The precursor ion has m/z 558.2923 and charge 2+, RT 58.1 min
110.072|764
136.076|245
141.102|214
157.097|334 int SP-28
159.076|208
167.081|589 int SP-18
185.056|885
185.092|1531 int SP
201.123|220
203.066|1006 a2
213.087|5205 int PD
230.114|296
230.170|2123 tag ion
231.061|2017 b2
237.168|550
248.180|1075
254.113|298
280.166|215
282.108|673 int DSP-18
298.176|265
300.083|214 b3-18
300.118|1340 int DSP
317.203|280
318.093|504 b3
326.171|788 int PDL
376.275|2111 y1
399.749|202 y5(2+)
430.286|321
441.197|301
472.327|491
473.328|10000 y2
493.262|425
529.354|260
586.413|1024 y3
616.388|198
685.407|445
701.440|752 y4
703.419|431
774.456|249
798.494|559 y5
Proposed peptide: DDSPDLPK[+229.1629]
P(correct): 0.99
Other possibilities: n/a
Monoisotopic mass: 1114.5709 Da
Mass error: -0.8 ppm
Explained intensity: 78%
Bond coverage: 6 of 7
Protein match: Albumin (ALB, P02769)
Protein positions: 131-138

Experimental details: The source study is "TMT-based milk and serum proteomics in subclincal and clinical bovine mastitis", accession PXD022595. The analysed material came from Bos taurus. Conditions of this sample: material: serum. The sample was digested using trypsin. Spectra from Q Exactive.